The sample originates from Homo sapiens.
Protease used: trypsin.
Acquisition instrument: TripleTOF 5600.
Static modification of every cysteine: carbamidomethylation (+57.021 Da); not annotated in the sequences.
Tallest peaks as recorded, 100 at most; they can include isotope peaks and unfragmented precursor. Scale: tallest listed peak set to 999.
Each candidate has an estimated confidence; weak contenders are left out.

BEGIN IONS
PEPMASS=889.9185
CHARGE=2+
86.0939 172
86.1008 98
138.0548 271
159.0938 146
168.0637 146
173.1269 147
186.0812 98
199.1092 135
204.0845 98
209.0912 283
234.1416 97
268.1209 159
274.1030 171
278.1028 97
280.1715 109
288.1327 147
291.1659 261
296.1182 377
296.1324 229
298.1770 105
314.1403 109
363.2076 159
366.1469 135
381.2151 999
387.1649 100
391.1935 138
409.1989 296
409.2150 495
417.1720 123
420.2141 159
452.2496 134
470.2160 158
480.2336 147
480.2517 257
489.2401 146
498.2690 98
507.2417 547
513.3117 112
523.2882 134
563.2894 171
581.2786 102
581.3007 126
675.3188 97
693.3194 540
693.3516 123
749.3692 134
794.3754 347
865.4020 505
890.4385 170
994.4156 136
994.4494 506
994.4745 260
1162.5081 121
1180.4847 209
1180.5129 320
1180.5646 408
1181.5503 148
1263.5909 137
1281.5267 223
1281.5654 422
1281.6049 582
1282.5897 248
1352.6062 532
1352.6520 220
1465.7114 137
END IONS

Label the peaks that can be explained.
y2 +SK (234.1416), y3 +G (291.1659), y4 +E (420.2141), y5 +S (507.2417), y6 +W (693.3194), y7 +T (794.3754), y8 +A (865.4020), y9 +E (994.4494), y10 +W (1180.5129), y11 +T (1281.5654), y12 +A (1352.6062), y13 +L (1465.7114), b3 +EPS (314.1403), y5-H2O (489.2401), y6-H2O (675.3188), y10-H2O (1162.5081), b2-H2O (209.0912), b3-H2O (296.1182), b4-H2O (409.2150), b5-H2O (480.2517), b6-H2O (581.3007), a2 (199.1092), internal SEG (274.1030), internal TW (288.1327), internal PSL (298.1770), internal WEA (387.1649), L/I immonium (86.0939), W immonium (159.0938)

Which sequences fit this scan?
EPSLATWEATWSEGSK
How sure: 99%

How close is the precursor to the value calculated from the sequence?
The mass error is +3.7 ppm, as the calculated m/z is 889.9152.

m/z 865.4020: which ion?
Peak at m/z 865.4020, assigned y8: the last 8 residues (ATWSEGSK), charge 1+.

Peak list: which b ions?
b3.